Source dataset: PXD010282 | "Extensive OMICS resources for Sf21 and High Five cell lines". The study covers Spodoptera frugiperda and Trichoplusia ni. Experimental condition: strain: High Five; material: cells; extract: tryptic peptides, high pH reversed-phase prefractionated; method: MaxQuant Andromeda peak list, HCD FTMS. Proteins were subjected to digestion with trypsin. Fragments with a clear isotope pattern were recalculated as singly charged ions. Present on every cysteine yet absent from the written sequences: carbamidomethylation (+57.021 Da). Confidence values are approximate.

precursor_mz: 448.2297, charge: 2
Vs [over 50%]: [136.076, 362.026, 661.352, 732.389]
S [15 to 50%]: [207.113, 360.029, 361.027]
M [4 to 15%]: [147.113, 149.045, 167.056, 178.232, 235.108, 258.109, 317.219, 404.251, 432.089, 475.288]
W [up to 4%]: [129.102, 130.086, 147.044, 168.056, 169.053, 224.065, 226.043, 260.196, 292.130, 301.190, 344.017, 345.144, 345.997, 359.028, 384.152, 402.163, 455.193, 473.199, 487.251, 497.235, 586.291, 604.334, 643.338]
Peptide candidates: {"YAGEASGIK": 0.99}
PTMs: none; Formula: C39H62N10O14; Calculated mass: 894.4447 Da; Precursor error: +0.2 ppm; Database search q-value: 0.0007; Precursor neutral mass: 894.445 Da; Order not fixed by the main ion series: none
Annotated peaks: y1-H2O+ at 129.10; y1-NH3+ at 130.09; immonium Y at 136.08; y1+ at 147.11; a2+ at 207.11; b2+ at 235.11; int. AGE at 258.11; y2+ at 260.20; b3+ at 292.13; y3+ at 317.22; int. GEAS at 345.14; y4+ at 404.25; y5+ at 475.29; y6+ at 604.33; y7-H2O+ at 643.34; y7+ at 661.35; y8+ at 732.39